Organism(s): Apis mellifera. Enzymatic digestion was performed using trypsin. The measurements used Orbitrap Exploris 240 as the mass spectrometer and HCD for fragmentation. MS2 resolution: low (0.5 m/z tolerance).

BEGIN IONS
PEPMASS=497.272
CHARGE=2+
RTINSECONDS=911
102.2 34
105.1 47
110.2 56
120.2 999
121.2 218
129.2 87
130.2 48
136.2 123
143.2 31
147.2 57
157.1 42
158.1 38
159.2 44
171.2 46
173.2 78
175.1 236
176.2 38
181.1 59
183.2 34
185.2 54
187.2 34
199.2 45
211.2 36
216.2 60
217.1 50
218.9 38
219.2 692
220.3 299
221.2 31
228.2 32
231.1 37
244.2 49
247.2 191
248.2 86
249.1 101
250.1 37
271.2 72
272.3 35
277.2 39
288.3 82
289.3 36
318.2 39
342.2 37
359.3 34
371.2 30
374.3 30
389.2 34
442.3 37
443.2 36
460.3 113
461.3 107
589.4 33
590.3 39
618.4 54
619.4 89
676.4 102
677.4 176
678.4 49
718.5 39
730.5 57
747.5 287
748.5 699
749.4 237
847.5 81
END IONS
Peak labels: 157.1 (y1-H2O) | 175.1 (y1) | 219.2 (a2) | 247.2 (b2) | 271.2 (y2-NH3) | 288.3 (y2) | 318.2 (b3) | 342.2 (y3-NH3) | 359.3 (y3) | 374.3 (y7^2) | 442.3 (y4-H2O) | 460.3 (y4) | 589.4 (y5) | 676.4 (y6) | 730.5 (y7-NH3) | 747.5 (y7)
Peptide call: FVASETALR
How sure: 99%
Competing matches: none in contention
PTMs: none; Calculated monoisotopic mass: 992.5291 Da; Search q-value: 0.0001; Source protein: Short/branched chain specific acyl-CoA dehydrogenase, mitochondrial (409712, A0A7M7R3X8); Protein positions: 353-361; Measured neutral mass: 992.529 Da; Order not shown by the fragments: F1-V2